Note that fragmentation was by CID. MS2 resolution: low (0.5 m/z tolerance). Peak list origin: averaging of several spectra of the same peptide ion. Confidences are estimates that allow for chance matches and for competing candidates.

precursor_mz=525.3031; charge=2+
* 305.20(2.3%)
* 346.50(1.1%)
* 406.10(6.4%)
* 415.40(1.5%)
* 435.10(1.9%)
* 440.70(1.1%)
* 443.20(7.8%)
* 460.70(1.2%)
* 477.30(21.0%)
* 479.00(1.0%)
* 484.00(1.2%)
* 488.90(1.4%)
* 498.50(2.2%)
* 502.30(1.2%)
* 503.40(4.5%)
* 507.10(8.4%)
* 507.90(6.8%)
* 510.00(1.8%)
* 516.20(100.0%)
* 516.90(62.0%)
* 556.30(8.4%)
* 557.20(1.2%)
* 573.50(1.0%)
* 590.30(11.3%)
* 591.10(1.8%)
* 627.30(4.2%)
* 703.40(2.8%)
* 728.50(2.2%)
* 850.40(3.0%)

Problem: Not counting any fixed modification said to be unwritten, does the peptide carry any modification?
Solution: None to report.

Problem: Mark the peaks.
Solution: y3 (305.20); y4 (406.10); y5 (477.30); y6 (590.30); y7 (703.40); y8 (850.40); b4-NH3 (443.20); b5-NH3 (556.30); b6-NH3 (627.30); b7-NH3 (728.50); precursor-H2O++ (516.20); b5-NH3 isotope (557.20)

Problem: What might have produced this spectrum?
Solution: QAFLLATASK
How sure: 99%

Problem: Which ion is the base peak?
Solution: The peak at m/z 516.20 comes from precursor-H2O++, that is, the whole peptide after loss of water.

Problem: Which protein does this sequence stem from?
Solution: SAGA complex/NuA4 acetyltransferase complex subunit Tra1 (tra1, Q9HFE8), residues 2298 to 2307.

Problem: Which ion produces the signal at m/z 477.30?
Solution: m/z 477.30 is y5: the last 5 residues (ATASK), charge 1+.

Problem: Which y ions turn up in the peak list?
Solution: y3, y4, y5, y6, y7 and y8.